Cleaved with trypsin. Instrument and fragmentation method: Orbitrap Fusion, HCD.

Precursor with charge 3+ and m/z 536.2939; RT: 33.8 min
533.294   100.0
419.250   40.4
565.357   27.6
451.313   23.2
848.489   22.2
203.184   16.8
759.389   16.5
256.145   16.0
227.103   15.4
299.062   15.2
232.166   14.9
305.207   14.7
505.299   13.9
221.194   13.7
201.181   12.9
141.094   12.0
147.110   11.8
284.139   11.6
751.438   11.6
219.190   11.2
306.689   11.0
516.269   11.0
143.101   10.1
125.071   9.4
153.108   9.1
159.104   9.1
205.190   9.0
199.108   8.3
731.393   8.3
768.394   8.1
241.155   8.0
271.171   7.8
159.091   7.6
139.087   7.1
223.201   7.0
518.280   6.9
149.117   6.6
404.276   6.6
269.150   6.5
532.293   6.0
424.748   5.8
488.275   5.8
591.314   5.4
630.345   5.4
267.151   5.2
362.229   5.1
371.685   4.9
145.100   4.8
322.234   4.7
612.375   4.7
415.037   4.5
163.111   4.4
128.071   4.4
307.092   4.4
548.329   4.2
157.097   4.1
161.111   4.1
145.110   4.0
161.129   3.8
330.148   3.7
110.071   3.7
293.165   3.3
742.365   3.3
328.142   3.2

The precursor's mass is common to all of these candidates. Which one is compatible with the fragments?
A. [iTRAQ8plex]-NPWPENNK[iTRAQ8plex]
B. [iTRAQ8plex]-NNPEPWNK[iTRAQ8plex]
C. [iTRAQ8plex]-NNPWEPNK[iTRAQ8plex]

Answer: B
For the b and y ions, the match counts are 3 for A, 9 for B and 5 for C.

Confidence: 99%
Annotation: 451.313 y1; 565.357 y2; 751.438 y3; 848.489 y4; 424.748 y4^2; 419.250 b1; 533.294 b2; 630.345 b3; 759.389 b4; 548.329 y2-NH3; 516.269 b2-NH3; 742.365 b4-NH3; 505.299 a2; 731.393 a4; 199.108 int. PE-CO; 227.103 int. PE; 256.145 int. PW-CO; 284.139 int. PW; 159.091 imm W